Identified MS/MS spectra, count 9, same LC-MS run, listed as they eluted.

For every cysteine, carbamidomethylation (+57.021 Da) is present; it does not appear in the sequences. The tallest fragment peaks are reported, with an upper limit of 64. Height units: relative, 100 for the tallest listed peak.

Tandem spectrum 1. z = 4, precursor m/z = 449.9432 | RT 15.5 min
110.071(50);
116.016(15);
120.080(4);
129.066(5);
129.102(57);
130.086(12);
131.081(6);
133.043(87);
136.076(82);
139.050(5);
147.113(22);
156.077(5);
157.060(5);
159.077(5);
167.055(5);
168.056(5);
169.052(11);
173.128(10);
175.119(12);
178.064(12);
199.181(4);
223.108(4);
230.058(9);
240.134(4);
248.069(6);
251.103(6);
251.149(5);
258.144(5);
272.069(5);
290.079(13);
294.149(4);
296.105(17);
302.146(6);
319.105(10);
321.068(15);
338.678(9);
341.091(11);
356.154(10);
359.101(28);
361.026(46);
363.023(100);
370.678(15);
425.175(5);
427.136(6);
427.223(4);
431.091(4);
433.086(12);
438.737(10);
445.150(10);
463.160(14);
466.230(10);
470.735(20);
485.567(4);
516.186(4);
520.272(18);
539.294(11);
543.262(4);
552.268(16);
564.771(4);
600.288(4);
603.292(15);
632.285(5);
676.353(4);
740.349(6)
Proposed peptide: CSASGACYSLHHATM(+15.99)K
How sure: 99%
Competing matches: n/a
Modified residues: oxidation on M15 | Molecular formula: C72H113N23O25S3 | Explained intensity: 59% | Bonds covered: 12 of 15 | Source protein: C-type lectin domain family 14 member A (CLEC14A, Q86T13) | Precursor neutral mass: 1795.744 Da | Order taken from the database: C1-S2, S4-G5, A13-T14
Matched peaks: y1+ 147.11; y2+ 294.15; y4+ 466.23; y5+ 603.29; y5++ 302.15; y6+ 740.35; y6++ 370.68; y7++ 427.22; y8++ 470.74; y9++ 552.27; y10++ 632.29; b2+ 248.07; b3+ 319.11; b5+ 463.16; y1-H2O+ 129.10; y1-NH3+ 130.09; y5-CH4SO+ 539.29; y6-CH4SO+ 676.35; y6-CH4SO++ 338.68; y8-CH4SO++ 438.74; y9-CH4SO++ 520.27; y9-H2O++ 543.26; y10-CH4SO++ 600.29; b2-H2O+ 230.06; b5-H2O+ 445.15; b6-H2O+ 516.19; a1+ 133.04; int. GA 129.07; int. SA-CO 131.08; int. SA 159.08; int. YS-CO 223.11; int. YS 251.10; int. LH 251.15; H immonium 110.07; Y immonium 136.08

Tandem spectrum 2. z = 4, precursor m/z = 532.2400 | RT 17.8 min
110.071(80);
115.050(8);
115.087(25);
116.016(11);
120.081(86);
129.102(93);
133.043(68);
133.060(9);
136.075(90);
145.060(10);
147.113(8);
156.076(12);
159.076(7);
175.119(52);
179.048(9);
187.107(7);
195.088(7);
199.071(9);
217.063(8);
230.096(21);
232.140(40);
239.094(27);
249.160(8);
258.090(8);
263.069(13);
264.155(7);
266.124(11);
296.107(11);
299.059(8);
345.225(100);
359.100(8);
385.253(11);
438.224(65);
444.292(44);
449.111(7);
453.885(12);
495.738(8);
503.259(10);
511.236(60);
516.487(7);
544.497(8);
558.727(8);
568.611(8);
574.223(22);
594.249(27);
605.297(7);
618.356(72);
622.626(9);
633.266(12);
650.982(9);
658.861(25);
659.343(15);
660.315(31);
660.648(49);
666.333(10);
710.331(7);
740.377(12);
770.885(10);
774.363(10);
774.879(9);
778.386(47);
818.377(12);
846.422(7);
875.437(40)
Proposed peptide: M(+15.99)DCYSGQKGHAPCSSVLGR
How sure: 90%
Competing matches: n/a
Modified residues: oxidation on M1 | Molecular formula: C85H136N28O30S3 | Explained intensity: 52% | Bonds covered: 10 of 18 | Source protein: Latent-transforming growth factor beta-binding protein 2 (LTBP2, Q14767) | Precursor neutral mass: 2124.931 Da | Order taken from the database: M1-D2, S5-A11
Matched peaks: y1+ 175.12; y2+ 232.14; y3+ 345.23; y4+ 444.29; y6+ 618.36; y7+ 778.39; y8+ 875.44; y8++ 438.22; y15++ 770.89; y16+++ 568.61; b2+ 263.07; b2-CH4SO+ 199.07; b3-CH4SO+ 359.10; int. SG 145.06; int. SV 187.11; int. GH 195.09; int. PC-CO 230.10; int. PC 258.09; int. GHA 266.12; H immonium 110.07; C(cam) immonium 133.04; Y immonium 136.08

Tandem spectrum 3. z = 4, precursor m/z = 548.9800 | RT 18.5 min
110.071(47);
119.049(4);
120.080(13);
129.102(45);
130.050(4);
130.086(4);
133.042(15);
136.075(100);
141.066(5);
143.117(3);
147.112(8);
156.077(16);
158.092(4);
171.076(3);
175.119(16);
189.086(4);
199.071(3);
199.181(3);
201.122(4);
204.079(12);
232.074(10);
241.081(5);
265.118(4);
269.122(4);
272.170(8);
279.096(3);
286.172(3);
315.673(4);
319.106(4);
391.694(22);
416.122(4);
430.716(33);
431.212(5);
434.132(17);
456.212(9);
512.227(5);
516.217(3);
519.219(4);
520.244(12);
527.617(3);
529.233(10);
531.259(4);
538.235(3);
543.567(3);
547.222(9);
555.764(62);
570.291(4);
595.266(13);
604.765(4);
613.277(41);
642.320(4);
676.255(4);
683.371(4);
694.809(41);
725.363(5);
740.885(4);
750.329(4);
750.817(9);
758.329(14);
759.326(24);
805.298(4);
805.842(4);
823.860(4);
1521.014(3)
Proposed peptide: CASDLEEYDAQEGHCRPR
How sure: 90%
Competing matches: n/a
Modified residues: only the fixed ones | Molecular formula: C87H133N29O34S2 | Explained intensity: 66% | Bonds covered: 14 of 17 | Source protein: Latent-transforming growth factor beta-binding protein 2 (LTBP2, Q14767) | Precursor neutral mass: 2191.891 Da | Order taken from the database: C1-A2, H14-R16
Matched peaks: y1+ 175.12; y2+ 272.17; y5+ 725.36; y6++ 391.69; y7++ 456.21; y8++ 520.24; y9++ 555.76; y10++ 613.28; y11++ 694.81; y12++ 759.33; y13++ 823.86; b2+ 232.07; b3+ 319.11; b4+ 434.13; b5+ 547.22; b6+ 676.26; b7+ 805.30; y1-NH3+ 158.09; y4-H2O+ 570.29; y10-NH3++ 604.77; y12-H2O++ 750.33; y12-NH3++ 750.82; b4-H2O+ 416.12; a1+ 133.04; a2+ 204.08; a5+ 519.22; int. YD 279.10; H immonium 110.07; Y immonium 136.08

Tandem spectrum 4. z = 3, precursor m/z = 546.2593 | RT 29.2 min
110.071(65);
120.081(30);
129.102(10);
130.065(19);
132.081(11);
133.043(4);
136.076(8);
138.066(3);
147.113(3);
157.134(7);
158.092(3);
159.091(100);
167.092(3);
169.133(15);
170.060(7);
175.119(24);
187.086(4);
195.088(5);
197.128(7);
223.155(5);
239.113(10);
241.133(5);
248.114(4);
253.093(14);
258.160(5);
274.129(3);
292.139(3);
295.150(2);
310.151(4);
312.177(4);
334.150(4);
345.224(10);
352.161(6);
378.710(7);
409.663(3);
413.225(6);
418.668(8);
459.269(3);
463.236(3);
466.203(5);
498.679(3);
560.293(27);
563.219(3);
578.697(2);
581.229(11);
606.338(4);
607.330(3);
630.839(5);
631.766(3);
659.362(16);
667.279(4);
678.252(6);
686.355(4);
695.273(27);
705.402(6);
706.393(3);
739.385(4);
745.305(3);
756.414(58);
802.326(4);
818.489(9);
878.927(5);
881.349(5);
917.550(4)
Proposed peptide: HDVNDNWPVFTHR
How sure: 99%
Competing matches: n/a
Modified residues: none | Molecular formula: C73H101N23O21 | Explained intensity: 71% | Bonds covered: 11 of 12 | Source protein: Cadherin-5 (CDH5, P33151) | Precursor neutral mass: 1635.756 Da | Order taken from the database: H1-D2
Matched peaks: y1+ 175.12; y2+ 312.18; y3+ 413.23; y4+ 560.29; y5+ 659.36; y6+ 756.41; y6++ 378.71; b2+ 253.09; b3+ 352.16; b4+ 466.20; b5+ 581.23; b6+ 695.27; b7+ 881.35; y1-NH3+ 158.09; y2-NH3+ 295.15; y6-NH3+ 739.39; y7-NH3++ 463.24; b3-H2O+ 334.15; b5-H2O+ 563.22; b6-NH3+ 678.25; a6+ 667.28; int. PV-CO 169.13; int. PV 197.13; int. TH 239.11; H immonium 110.07; F immonium 120.08; W immonium 159.09

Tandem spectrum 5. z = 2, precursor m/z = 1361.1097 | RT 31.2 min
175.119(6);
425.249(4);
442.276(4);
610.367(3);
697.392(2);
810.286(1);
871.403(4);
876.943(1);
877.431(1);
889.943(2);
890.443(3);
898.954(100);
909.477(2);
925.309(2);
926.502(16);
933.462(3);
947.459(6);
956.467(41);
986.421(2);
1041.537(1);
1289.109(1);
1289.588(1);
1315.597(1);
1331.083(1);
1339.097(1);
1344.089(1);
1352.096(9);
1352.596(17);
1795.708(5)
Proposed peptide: SGGCFWDN(+0.98)GHLYREDQTSPAPGLR
How sure: 90%
Competing matches: n/a
Modified residues: deamidation on N8 | Molecular formula: C117H169N35O39S | Explained intensity: 93% | Bonds covered: 8 of 23 | Source protein: Phosphoinositide-3-kinase-interacting protein 1 (PIK3IP1, Q96FE7) | Precursor neutral mass: 2720.205 Da | Order taken from the database: S1-D7, G9-E14, Q16-T17, P19-A20, P21-L23
Matched peaks: y1+ 175.12; y4+ 442.28; y6+ 610.37; y7+ 697.39; y9+ 926.50; y10+ 1041.54; y16++ 898.95; y17++ 956.47; b7+ 810.29; b8+ 925.31; b15+ 1795.71; y4-NH3+ 425.25; y9-NH3+ 909.48; y16-H2O++ 889.94; y16-NH3++ 890.44; y17-H2O++ 947.46; prec-H2O++ 1352.10; prec-NH3++ 1352.60

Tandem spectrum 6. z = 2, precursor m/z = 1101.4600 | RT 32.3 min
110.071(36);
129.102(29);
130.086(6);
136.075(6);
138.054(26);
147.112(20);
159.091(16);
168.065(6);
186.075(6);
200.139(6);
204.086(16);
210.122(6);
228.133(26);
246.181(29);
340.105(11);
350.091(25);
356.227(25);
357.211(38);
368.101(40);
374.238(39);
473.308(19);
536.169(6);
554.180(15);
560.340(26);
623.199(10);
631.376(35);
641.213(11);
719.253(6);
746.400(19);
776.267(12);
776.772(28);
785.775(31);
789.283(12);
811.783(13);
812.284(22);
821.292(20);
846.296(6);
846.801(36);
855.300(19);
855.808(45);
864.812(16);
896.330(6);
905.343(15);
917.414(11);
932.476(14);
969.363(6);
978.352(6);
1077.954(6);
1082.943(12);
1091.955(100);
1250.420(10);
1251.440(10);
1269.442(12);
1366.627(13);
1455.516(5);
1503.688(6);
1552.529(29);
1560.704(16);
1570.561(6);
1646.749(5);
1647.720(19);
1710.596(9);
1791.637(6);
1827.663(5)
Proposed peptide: CAHWSGHCCLWDASVQVK with an M+1 precursor
How sure: 90%
Competing matches: n/a
Modified residues: only the fixed ones | Molecular formula: C94H137N29O27S3 | Explained intensity: 54% | Bonds covered: 9 of 17 | Source protein: Uromodulin (UMOD, P07911) | Precursor neutral mass: 2200.905 Da (M+1 peak) | Order taken from the database: C1-W4, S5-L10
Matched peaks: y1+ 147.11; y2+ 246.18; y3+ 374.24; y4+ 473.31; y5+ 560.34; y6+ 631.38; y7+ 746.40; y8+ 932.48; y14+ 1646.75; b12+ 1570.56; b14++ 864.81; y1-H2O+ 129.10; y1-NH3+ 130.09; y3-H2O+ 356.23; y3-NH3+ 357.21; b8-H2O+ 978.35; b10-H2O+ 1251.44; b12-H2O++ 776.77; b14-H2O++ 855.81; b15-H2O++ 905.34; prec-H2O++ 1091.96; int. VQ-CO 200.14; int. VQ 228.13; H immonium 110.07; W immonium 159.09

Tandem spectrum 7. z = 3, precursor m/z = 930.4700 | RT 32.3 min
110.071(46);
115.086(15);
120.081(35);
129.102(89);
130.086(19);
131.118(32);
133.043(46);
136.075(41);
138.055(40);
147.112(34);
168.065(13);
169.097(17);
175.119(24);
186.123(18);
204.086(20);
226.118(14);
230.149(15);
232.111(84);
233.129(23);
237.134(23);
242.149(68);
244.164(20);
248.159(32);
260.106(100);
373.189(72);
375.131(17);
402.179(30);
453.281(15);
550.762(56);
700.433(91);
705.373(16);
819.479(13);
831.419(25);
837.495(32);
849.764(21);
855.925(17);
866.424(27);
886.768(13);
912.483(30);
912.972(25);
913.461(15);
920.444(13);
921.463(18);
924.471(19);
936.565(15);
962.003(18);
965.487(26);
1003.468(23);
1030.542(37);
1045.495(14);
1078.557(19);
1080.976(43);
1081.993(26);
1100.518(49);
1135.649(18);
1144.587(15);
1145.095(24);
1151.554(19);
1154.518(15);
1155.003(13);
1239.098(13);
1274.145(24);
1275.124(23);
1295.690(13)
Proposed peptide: LQCVDLHVISNDVCAQVHPQKVTK with an M+1 precursor
How sure: 85%
Competing matches: something unlisted (15%)
Modified residues: only the fixed ones | Molecular formula: C119H198N36O37S2 | Explained intensity: 46% | Bonds covered: 14 of 23 | Source protein: Prostate-specific antigen (KLK3, P07288) | Precursor neutral mass: 2788.388 Da (M+1 peak) | Order taken from the database: L1-Q2, D5-L6, S10-V13, A15-Q16, P19-V22
Matched peaks: y1+ 147.11; y2+ 248.16; y6+ 700.43; y7+ 837.50; y8+ 936.57; y10+ 1135.65; y11+ 1295.69; y15++ 855.93; y16++ 912.48; y17++ 962.00; y18++ 1030.54; y20++ 1144.59; y22++ 1274.15; y22+++ 849.76; b2+ 242.15; b3+ 402.18; b7+ 866.42; b8+ 965.49; b9+ 1078.56; y1-H2O+ 129.10; y1-NH3+ 130.09; y2-H2O+ 230.15; y7-H2O+ 819.48; prec-NH3+++ 924.47; int. CVD 375.13; int. PQKV 453.28; H immonium 110.07; C(cam) immonium 133.04; y20++ 13C 1145.10

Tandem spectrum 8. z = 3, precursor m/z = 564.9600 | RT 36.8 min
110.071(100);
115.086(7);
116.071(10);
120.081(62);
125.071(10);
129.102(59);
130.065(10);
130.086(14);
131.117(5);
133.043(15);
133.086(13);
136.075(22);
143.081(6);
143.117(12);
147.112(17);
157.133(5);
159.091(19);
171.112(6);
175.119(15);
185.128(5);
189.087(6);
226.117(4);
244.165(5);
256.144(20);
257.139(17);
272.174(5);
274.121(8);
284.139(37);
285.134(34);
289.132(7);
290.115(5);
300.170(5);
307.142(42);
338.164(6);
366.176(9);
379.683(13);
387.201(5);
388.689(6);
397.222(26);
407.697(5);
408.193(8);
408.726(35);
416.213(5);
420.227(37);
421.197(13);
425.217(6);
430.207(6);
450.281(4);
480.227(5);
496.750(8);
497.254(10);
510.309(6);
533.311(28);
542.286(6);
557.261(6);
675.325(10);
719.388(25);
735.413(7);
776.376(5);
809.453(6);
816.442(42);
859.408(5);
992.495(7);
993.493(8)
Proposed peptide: HFKFDTTPWILCK
How sure: 99%
Competing matches: n/a
Modified residues: only the fixed ones | Molecular formula: C81H117N19O19S | Explained intensity: 74% | Bonds covered: 9 of 12 | Source protein: Isthmin-2 (ISM2, Q6H9L7) | Precursor neutral mass: 1691.858 Da | Order taken from the database: H1-F2, K3-D5
Matched peaks: y1+ 147.11; y2+ 307.14; y3+ 420.23; y4+ 533.31; y5+ 719.39; y6+ 816.44; y6++ 408.73; b2+ 285.13; b5+ 675.33; b5++ 338.16; b6+ 776.38; b6++ 388.69; y1-H2O+ 129.10; y1-NH3+ 130.09; y2-H2O+ 289.13; y2-NH3+ 290.12; b4-H2O+ 542.29; b6-H2O++ 379.68; b7-H2O+ 859.41; b7-H2O++ 430.21; a2+ 257.14; int. PW-CO 256.14; int. WI-CO 272.17; int. LC 274.12; int. PW 284.14; int. WI 300.17; int. PWI 397.22; int. PWIL 510.31; H immonium 110.07; F immonium 120.08; C(cam) immonium 133.04; W immonium 159.09

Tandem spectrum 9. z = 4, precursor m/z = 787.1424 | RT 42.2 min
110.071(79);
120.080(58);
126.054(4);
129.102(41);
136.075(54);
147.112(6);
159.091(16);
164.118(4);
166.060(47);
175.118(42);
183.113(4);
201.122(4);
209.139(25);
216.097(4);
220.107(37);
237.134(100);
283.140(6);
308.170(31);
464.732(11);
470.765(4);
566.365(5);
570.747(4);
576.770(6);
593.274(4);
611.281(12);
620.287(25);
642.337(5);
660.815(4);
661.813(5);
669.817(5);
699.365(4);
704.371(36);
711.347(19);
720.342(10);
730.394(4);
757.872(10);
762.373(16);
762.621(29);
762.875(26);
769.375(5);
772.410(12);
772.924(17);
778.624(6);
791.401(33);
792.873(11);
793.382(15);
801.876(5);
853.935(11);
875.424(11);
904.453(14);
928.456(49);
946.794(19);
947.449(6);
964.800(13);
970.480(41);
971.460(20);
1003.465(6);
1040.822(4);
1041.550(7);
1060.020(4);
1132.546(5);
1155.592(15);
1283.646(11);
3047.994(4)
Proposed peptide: VHAVDRDTGSGGSVTYFLQNLHSPFAVDR
How sure: 99%
Competing matches: n/a
Modified residues: none | Molecular formula: C138H209N41O44 | Explained intensity: 74% | Bonds covered: 17 of 28 | Source protein: Cadherin-related family member 1 (CDHR1, Q96JP9) | Precursor neutral mass: 3144.540 Da | Order taken from the database: V4-D7, T8-G12, P24-D28
Matched peaks: y1+ 175.12; y6+ 704.37; y7+ 791.40; y8+ 928.46; y8++ 464.73; y9+ 1041.55; y10+ 1155.59; y11+ 1283.65; y11++ 642.34; y13++ 772.41; y14++ 853.94; y15++ 904.45; y26+++ 946.79; y27+++ 970.48; y28++++ 762.37; b2+ 237.13; b3+ 308.17; b7+ 793.38; b12++ 576.77; b13++ 620.29; b14++ 669.82; b15++ 720.34; b16++ 801.88; b17++ 875.42; b13-H2O++ 611.28; b14-H2O++ 660.82; b15-H2O++ 711.35; b16-H2O++ 792.87; a2+ 209.14; int. VT-H2O 183.11; int. VT 201.12; H immonium 110.07; F immonium 120.08; Y immonium 136.08; y28++++ 13C 762.62; y28++++ 13C2 762.88

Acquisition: Source organism: Homo sapiens. Experimental condition: material: urine; clinical group: healthy; extract: protein fraction (ultrafiltration retentate, digested); fraction: fraction 7-9; method: LC-MS/MS, Q Exactive. MS/MS fragmentation: HCD.